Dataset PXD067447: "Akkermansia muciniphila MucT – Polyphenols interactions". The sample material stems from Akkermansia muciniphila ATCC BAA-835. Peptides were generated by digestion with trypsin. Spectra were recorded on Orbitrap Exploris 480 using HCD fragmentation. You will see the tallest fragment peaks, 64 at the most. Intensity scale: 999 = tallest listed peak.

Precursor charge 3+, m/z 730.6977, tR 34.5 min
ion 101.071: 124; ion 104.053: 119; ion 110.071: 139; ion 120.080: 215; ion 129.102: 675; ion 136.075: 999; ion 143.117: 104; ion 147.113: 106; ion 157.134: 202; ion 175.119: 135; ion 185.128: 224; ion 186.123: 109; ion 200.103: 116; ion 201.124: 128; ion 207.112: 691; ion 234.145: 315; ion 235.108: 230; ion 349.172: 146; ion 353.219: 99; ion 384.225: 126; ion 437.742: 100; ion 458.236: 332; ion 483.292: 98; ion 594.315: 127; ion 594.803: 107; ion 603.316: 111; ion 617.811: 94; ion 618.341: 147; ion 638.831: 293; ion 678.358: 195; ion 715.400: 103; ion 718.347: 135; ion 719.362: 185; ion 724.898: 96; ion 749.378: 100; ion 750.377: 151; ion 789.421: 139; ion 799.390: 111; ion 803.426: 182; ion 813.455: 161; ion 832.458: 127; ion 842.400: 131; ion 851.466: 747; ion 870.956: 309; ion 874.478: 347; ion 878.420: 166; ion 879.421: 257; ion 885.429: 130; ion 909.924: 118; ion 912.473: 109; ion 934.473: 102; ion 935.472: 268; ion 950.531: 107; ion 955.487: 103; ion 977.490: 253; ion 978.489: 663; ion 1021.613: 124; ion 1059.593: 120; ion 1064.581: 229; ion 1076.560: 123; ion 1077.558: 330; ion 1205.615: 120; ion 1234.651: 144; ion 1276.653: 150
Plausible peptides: {"AYSEYEVREFLGQGVIDSK": 0.90}
Modified residues: none
Explained intensity: 35%
Source protein: GYF domain-containing protein (Amuc_0252, B2UME6)
Assignments: 136.075 (imm. Y) | 207.112 (a2) | 129.102 (y1-H2O) | 978.489 (y17^2+) | 234.145 (y2) | 235.108 (b2) | 120.080 (imm. F) | 803.426 (y8) | 618.341 (y6) | 349.172 (y3) | 101.071 (imm. Q) | 147.113 (y1) | 715.400 (y13-H2O^2+)
Probable second peptide in the scan: ALAQVVEWMKER [z=2] - 175.119 (y1) | 185.128 (b2) | 384.225 (b4) | 483.292 (b5) | 749.378 (y5) | 878.420 (y6) | 977.490 (y7) | 1076.560 (y8)